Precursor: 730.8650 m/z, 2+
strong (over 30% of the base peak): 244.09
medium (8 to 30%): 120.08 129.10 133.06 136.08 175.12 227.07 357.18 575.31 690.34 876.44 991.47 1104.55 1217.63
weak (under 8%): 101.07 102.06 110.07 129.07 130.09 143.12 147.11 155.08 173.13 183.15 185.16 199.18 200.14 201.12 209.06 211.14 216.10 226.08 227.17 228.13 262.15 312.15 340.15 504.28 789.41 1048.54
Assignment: DQILDSVDASLER (99%)
Modified residues: none
Formula: C60H101N17O25
Monoisotopic mass: 1459.7155 Da
Precursor mass error: -0.0 ppm
Share of listed intensity explained: 71%
Cleavages seen: 9 of 12
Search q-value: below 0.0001
Taxon: Phaeodactylum tricornutum
Measured neutral mass: 1459.715 Da
Peaks accounted for: 101.07: Q immonium, 102.06: E immonium, 173.13: internal SL-CO, 175.12: y1, 199.18: internal IL-CO, 201.12: internal SL, 216.10: a2, 226.08: b2-H2O, 227.07: b2-NH3, 227.17: internal IL, 244.09: b2, 340.15: b3-NH3, 357.18: b3, 504.28: y4, 575.31: y5, 690.34: y6, 789.41: y7, 876.44: y8, 991.47: y9, 1104.55: y10, 1217.63: y11

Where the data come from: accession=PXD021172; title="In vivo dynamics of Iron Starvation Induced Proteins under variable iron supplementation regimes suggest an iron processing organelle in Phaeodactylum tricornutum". Organism: Phaeodactylum tricornutum. The digestion used trypsin. The data come from Q Exactive Plus.